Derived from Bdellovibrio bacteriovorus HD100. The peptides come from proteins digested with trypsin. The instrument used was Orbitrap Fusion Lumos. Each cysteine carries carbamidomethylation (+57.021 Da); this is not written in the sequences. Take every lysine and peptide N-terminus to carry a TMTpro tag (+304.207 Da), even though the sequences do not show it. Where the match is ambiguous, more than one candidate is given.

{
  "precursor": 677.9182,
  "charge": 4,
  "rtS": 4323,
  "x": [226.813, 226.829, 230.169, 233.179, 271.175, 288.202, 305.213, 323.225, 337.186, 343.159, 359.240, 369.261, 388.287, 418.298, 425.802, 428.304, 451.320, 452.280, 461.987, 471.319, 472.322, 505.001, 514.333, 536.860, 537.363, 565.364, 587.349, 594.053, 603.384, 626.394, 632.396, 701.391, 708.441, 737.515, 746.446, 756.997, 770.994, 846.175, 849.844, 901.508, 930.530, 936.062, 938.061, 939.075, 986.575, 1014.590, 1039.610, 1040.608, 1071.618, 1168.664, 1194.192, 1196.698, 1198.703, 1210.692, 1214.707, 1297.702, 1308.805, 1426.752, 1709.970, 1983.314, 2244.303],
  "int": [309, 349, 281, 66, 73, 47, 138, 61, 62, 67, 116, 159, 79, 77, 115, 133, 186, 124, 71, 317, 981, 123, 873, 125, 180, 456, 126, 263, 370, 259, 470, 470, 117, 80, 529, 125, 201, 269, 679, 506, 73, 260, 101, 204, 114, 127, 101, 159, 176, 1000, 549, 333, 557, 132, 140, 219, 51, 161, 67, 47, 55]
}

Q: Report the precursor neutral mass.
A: Neutral mass = 4 × (m/z − 1.00728) = 2707.644 Da.

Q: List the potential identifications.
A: KLKEEPGLSINDLALR (99%)

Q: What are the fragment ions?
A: y2-NH3 at 271.175; y2 at 288.202; whole tag at 305.213; int. IND at 343.159; y3 at 359.240; b1++ at 369.261; b2++ at 425.802; b3+++ at 428.304; b4+++ at 471.319; y4 at 472.322; b5+++ at 514.333; y5 at 587.349; b8+++ at 603.384; b9+++ at 632.396; y6 at 701.391; b1 at 737.515; b12+++ at 746.446; b5++ at 770.994; y8 at 901.508; y15++ at 986.575; y9 at 1014.590; y10 at 1071.618; y11 at 1168.664; y12 at 1297.702; y13 at 1426.752

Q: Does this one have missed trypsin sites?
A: Missed after K1 and K3; count 2.